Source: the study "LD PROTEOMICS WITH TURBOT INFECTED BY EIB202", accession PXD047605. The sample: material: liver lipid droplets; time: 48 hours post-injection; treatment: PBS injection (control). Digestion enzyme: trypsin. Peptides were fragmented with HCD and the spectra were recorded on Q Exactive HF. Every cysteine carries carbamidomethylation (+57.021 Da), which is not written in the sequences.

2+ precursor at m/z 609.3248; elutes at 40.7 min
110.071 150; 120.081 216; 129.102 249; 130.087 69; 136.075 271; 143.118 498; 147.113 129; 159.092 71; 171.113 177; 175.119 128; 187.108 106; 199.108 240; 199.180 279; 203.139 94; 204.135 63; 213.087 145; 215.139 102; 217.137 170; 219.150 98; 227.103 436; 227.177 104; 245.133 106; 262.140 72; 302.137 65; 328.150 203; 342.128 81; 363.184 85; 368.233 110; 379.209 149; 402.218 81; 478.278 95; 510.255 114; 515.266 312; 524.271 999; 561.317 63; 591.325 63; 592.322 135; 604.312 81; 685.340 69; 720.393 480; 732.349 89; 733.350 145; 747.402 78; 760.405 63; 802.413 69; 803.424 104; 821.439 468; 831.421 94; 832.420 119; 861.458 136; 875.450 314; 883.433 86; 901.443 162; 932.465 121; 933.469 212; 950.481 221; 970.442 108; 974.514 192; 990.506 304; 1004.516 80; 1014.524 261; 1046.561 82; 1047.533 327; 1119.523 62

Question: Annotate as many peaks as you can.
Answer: 120.081 [F immonium]; 129.102 [y1-H2O]; 130.087 [y1-NH3]; 143.118 [a2]; 147.113 [y1]; 171.113 [b2]; 199.108 [internal TP]; 227.103 [internal PE]; 262.140 [y2]; 328.150 [internal PET]; 363.184 [y3]; 402.218 [y7-H2O++]; 510.255 [y4]; 515.266 [y9-H2O++]; 524.271 [y9++]; 720.393 [y6]; 803.424 [y7-H2O]; 821.439 [y7]; 932.465 [y8-H2O]; 950.481 [y8]; 1047.533 [y9]

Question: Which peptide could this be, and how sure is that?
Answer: GIPETPIFTDK - very high

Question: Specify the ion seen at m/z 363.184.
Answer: That peak, m/z 363.184, is y3: the last 3 residues (TDK), charge 1+.